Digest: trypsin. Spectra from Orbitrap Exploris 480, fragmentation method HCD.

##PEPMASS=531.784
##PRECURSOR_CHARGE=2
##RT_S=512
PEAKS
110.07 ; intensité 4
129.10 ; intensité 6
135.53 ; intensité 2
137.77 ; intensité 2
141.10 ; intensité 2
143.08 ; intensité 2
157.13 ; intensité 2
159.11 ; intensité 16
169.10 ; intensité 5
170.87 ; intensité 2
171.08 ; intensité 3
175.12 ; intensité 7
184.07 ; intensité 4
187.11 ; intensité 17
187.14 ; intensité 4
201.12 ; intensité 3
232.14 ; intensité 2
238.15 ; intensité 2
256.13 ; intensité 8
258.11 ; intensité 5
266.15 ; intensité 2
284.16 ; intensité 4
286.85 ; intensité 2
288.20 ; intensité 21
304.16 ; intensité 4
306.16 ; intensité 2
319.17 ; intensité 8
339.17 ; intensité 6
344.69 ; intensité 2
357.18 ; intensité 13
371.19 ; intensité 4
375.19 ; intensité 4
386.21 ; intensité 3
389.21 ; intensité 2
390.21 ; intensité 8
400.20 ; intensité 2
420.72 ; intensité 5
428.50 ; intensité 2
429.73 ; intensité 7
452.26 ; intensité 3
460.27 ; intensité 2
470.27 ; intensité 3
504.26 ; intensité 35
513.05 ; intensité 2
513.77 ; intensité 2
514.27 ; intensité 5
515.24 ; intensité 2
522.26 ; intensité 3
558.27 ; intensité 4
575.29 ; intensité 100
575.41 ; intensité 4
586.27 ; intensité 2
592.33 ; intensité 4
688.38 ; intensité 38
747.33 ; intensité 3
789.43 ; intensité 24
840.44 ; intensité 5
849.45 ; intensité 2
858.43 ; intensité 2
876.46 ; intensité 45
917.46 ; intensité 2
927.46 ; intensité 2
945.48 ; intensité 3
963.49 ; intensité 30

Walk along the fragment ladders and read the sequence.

The 2+ precursor at m/z 531.784 corresponds to a neutral mass of 1061.553 Da.

y ions, from the C-terminus, starting at water plus a proton (19.018):
y1 175.12: +156.10 = R
y2 232.14: +57.02 = G
y3 319.17: +87.03 = S
y4 390.21: +71.04 = A
y5 504.26: +114.05 = N
y6 575.29: +71.03 = A
y7 688.38: +113.09 = L/I
y8 789.43: +101.05 = T
y9 876.46: +87.03 = S
y10 963.49: +87.03 = S
From the last y ion to the whole peptide (MH+): 99.07 = V

Stepping through the b ions from the N-terminus, beginning from a proton (1.007):
b2 187.11: +186.10 = a gap that fits S + V (order open)
b4 375.19: +188.08 = a gap that fits G + M, or S + T (order open)

We match the spectrum to VSSTIANASGR, calculated mass 1061.547 Da. The masses do not tell L from I, so that choice is not read from the ladders.

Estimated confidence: 0.99
Fragment matches:
575.29  y6
876.46  y9
688.38  y7
504.26  y5
963.49  y10
789.43  y8
187.11  b2
159.11  a2
357.18  b4-H2O
319.17  y3
256.13  b3-H2O
390.21  y4
175.12  y1
429.73  y9-H2O^2
169.10  b2-H2O
558.27  y6-NH3
375.19  b4
945.48  y10-H2O
470.27  b5-H2O
386.21  y8-H2O^2
344.69  y7^2
232.14  y2
389.21  internal SSTI